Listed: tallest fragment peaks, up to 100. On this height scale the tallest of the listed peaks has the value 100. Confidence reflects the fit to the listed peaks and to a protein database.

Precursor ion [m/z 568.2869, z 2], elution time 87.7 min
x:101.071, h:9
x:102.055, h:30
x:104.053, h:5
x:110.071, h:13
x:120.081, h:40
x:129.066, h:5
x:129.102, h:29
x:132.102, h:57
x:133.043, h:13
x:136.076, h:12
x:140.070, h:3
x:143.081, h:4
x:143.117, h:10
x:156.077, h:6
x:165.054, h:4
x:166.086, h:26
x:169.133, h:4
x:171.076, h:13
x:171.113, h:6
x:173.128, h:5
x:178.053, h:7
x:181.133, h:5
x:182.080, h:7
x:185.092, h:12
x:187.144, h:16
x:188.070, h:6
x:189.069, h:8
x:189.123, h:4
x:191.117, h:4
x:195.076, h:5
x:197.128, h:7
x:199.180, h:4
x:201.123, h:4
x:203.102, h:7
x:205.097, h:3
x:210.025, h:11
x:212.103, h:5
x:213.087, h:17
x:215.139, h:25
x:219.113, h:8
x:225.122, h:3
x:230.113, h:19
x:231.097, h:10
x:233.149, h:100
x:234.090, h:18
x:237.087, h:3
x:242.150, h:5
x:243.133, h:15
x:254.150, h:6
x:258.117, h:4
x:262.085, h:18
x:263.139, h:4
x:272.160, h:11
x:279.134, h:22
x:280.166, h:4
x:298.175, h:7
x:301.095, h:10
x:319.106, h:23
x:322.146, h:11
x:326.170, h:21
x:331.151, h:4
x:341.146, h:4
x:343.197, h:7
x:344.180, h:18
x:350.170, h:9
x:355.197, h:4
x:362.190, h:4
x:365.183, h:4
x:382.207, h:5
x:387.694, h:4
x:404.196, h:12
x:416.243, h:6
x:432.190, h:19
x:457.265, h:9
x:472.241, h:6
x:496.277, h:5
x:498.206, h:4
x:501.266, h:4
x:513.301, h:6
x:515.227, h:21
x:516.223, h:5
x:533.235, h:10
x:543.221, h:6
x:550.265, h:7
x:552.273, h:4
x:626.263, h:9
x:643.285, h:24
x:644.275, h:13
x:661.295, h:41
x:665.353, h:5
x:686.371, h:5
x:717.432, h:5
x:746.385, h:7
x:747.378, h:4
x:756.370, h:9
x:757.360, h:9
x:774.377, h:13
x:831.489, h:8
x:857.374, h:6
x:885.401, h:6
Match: C[+57.0215]TGLTQIETL
ID confidence: 99%
Chemical formula: C47H82N12O18S; Backbone bonds with an ion: 8 of 9; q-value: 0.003; Species: Homo sapiens; Order taken from the database: C1-T2
Peak assignments:
101.071	Imm-Q
102.055	Imm-E
132.102	y1
133.043	a1
143.117	GL-CO internal
171.113	GL internal
203.102	ET-CO internal
212.103	TQ-H2O internal
213.087	ET-H2O internal
215.139	y2-H2O
225.122	IE-H2O internal
230.113	TQ internal
231.097	ET internal
233.149	y2
234.090	a2
242.150	QI internal
243.133	IE internal
254.150	TGL-H2O internal
262.085	b2
272.160	TGL internal
301.095	b3-H2O
319.106	b3
343.197	LTQ internal
344.180	y3-H2O
362.190	y3
404.196	a4
432.190	b4
457.265	y4-H2O
472.241	TQIE internal
515.227	b5-H2O
533.235	b5
643.285	b6-H2O
644.275	b6-NH3
661.295	b6
686.371	y6-H2O
746.385	a7
756.370	b7-H2O
757.360	b7-NH3
774.377	b7

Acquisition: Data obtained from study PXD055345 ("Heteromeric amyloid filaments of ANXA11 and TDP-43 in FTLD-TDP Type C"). The sample was taken from Homo sapiens. Experimental condition: material: prefrontal cortex, sarkosyl-insoluble filament extract; clinical group: FTLD-TDP type C; extract: sarkosyl-insoluble, chymotrypsin digest; fraction: 2. For digestion, chymotrypsin was used. MS2 spectra: HCD, acquired on Q Exactive Plus.